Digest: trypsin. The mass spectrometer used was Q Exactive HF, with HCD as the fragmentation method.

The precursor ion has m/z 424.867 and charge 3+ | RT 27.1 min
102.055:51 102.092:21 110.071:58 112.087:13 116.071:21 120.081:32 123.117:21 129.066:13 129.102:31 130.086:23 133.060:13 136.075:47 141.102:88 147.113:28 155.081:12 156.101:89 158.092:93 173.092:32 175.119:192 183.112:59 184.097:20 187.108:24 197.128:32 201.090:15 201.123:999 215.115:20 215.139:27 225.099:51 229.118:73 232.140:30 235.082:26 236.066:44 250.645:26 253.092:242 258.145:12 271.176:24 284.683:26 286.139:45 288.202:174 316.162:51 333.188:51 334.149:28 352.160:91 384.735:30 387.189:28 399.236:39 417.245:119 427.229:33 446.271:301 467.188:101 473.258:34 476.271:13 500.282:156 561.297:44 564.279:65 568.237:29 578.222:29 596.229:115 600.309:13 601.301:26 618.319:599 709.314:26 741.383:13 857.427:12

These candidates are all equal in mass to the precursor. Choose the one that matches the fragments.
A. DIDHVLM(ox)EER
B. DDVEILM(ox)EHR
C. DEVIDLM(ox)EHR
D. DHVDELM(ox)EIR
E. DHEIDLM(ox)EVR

Best fit: D

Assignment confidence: high, 99%
Ions assigned: {"y1": 175.119, "y2": 288.202, "y3": 417.245, "y4": 564.279, "b2": 253.092, "b3": 352.160, "b4": 467.188, "b5": 596.229, "b6": 709.314, "y1-NH3": 158.092, "y2-NH3": 271.176, "y3-H2O": 399.236, "y4-CH4SO": 500.282, "b2-H2O": 235.082, "b3-H2O": 334.149, "b5-H2O": 578.222, "a2": 225.099, "a5": 568.237, "immonium E": 102.055, "immonium H": 110.071, "immonium R-NH3": 112.087}